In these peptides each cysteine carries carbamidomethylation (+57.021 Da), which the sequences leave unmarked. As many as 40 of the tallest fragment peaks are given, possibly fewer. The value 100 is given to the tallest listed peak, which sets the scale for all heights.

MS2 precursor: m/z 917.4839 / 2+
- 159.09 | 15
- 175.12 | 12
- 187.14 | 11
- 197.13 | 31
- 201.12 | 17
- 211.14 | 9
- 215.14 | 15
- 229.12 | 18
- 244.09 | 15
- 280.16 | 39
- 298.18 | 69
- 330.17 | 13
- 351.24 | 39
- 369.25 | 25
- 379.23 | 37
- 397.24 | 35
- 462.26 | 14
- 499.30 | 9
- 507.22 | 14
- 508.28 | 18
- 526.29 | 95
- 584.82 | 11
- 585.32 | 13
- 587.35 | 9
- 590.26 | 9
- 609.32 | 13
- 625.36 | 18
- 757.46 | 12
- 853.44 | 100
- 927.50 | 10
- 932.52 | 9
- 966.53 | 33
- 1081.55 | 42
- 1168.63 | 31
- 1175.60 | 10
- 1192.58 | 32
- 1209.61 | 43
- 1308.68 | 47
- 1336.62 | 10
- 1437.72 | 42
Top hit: [Delta:H(2)C(2)]-LGTVEVQDLPFFDTVK
Chance of being right: 45%
Not ruled out: [Delta:H(2)C(2)]-IGTVEVQDLPFFDTVK 45%
Peak assignments for the first candidate: {"y4": 462.26, "y5": 609.32, "y7": 853.44, "y8": 966.53, "y9": 1081.55, "y10": 1209.61, "y11": 1308.68, "y12": 1437.72, "b2": 197.13, "b3": 298.18, "b4": 397.24, "b5": 526.29, "b6": 625.36, "y10-17": 1192.58, "b3-18": 280.16, "b4-18": 379.23, "b5-18": 508.28, "a4": 369.25, "int(TV)": 201.12, "int(LP)": 211.14, "int(VE)": 229.12, "int(QD)": 244.09, "int(TVE)": 330.17, "int(PFFD)": 507.22}

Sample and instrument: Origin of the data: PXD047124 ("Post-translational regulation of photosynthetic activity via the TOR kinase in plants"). The biological material was derived from Nicotiana benthamiana. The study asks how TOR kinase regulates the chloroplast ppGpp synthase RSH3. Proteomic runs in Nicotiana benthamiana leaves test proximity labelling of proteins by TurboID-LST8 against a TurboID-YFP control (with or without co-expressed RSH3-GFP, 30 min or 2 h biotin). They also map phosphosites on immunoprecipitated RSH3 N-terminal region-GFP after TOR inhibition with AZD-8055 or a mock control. Sample conditions: material: leaf; treatment: biotin labelling; time: 2 h; extract: streptavidin enrichment of biotinylated proteins. Protease: trypsin. The instrument was Q Exactive, and the fragmentation method was HCD.